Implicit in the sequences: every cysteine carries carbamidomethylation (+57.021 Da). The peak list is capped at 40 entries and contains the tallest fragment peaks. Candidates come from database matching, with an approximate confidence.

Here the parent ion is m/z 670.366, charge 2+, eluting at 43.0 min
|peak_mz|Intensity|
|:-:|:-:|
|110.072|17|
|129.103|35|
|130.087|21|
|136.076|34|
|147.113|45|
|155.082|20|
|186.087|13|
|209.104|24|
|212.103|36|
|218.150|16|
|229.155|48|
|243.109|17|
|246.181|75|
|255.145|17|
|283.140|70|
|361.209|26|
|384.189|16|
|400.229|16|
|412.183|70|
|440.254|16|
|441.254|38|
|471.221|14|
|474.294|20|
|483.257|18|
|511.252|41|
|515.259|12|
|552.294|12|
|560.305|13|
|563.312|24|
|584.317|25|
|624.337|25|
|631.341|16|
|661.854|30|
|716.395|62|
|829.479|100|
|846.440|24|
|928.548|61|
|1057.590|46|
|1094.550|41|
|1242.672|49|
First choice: PGQEVLNQLDVK, confident, 99%
Calculated mass: 1338.7143 Da; Matched intensity: 77%; Bond coverage: 10 of 11; Protein match: General transcription factor 3C polypeptide 2 (GTF3C2, Q8WUA4); Taxon: Homo sapiens; Order not fixed by the main ion series: N7-Q8
Explained peaks: 829.479 y_7, 246.181 y_2, 283.140 b_3, 412.183 b_4, 716.395 y_6, 928.548 y_8, 1242.672 y_11, 229.155 y_2-NH3, 1057.590 y_9, 147.113 y_1, 511.252 b_5, 1094.550 b_10, 129.103 y_1-H2O, 661.854 prec-NH3^2, 361.209 y_3, 584.317 y_10-H2O^2, 624.337 b_6, 130.087 y_1-NH3, 155.082 b_2, 474.294 y_4, 483.257 a_5, 243.109 internal NQ, 255.145 a_3, 384.189 a_4, 471.221 internal NQLD, 186.087 internal GQ

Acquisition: organism=Homo sapiens. Fragmentation mode: HCD.